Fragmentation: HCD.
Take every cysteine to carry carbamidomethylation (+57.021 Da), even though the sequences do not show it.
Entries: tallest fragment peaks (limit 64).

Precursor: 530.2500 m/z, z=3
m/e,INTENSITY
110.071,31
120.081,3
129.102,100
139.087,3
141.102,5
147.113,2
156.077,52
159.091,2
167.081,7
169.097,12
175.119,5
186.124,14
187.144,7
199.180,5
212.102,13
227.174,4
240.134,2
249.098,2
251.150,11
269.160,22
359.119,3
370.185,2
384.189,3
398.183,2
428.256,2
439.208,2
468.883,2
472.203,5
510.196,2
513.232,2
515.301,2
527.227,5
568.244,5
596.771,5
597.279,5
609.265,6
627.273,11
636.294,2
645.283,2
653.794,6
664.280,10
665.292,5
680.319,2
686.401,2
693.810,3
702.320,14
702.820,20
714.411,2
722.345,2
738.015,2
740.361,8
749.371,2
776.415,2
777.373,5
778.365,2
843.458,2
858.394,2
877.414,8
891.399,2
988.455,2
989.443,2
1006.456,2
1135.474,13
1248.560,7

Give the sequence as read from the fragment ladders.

The neutral mass of the precursor (m/z 530.2500, 3+) is 1587.728 Da.

y ladder (C-terminus first), start = water + proton (19.018):
y1 156.077: +137.059 = H
y2 269.160: +113.083 = L/I
y3 384.189: +115.029 = D
y4 513.232: +129.043 = E
y5 627.273: +114.041 = N
y6 740.361: +113.088 = L/I
y7 877.414: +137.053 = H
y8 1006.456: +129.042 = E
Delta (MH+ - last y): 582.28 = an unassigned stretch

Together the steps give <gap 582.28>EHLNEDLH, with each open stretch written as its mass. I and L are not distinguished.

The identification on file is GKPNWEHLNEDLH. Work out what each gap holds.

Gap 582.28 -> GKPNW (582.291)
The whole peptide comes to 1587.743 Da, against 1587.728 measured.

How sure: 90%
Peak identities: 110.071: imm. H, 156.077: y1, 159.091: imm. W, 169.097: b2-NH3, 186.124: b2, 212.102: int(PN), 251.150: y2-H2O, 269.160: y2, 359.119: int(NED), 384.189: y3, 398.183: int(PNW), 439.208: y7²⁺, 472.203: int(LNED), 513.232: y4, 527.227: int(PNWE), 596.771: y9²⁺, 597.279: y9²⁺ 13C, 609.265: y5-H2O, 627.273: y5, 645.283: y10-NH3²⁺, 653.794: y10²⁺, 664.280: int(PNWEH), 693.810: y11-NH3²⁺, 702.320: y11²⁺, 702.820: y11²⁺ 13C, 722.345: y6-H2O, 740.361: y6, 877.414: y7, 988.455: y8-H2O, 1006.456: y8